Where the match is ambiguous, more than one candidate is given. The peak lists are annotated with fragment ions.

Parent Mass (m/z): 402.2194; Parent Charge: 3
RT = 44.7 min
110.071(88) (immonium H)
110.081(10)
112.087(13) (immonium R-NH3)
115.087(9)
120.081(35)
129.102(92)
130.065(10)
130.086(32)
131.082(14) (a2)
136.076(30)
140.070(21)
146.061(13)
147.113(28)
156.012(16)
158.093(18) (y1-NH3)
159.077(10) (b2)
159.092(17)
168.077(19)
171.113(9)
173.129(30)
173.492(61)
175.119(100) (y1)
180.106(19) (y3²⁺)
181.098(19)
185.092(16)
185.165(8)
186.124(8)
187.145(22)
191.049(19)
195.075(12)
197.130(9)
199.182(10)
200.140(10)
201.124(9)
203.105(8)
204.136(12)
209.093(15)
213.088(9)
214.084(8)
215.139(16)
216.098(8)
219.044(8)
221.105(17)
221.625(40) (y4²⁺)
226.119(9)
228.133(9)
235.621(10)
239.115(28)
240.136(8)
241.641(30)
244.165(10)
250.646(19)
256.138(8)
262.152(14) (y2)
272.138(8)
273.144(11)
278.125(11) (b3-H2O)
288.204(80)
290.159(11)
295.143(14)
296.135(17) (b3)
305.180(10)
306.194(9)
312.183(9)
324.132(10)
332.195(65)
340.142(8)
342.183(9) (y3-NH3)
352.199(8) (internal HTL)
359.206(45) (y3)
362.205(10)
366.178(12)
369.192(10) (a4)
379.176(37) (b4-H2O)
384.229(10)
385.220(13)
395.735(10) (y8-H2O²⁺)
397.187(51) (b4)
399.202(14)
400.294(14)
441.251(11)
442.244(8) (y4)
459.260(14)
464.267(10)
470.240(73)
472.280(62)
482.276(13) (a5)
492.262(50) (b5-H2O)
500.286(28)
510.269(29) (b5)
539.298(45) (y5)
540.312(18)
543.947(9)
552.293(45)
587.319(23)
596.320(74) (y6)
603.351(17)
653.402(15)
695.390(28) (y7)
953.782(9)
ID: SAHTLVGPT(-18.01)PSR
Confidence: probable, 90%
Modifications: dehydration on T9
Molecular formula: C52H85N17O16
Calculated monoisotopic mass: 1203.6360 Da
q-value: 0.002
Organism: Homo sapiens

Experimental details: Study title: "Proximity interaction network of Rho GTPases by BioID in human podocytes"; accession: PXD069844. The sample was sourced from Homo sapiens. Sample conditions: material: immortalized podocytes, streptavidin pulldown; treatment: BioID bait Rac1; genotype: wild type. The protein sample was treated with trypsin for digestion. Which instrument? Orbitrap Fusion.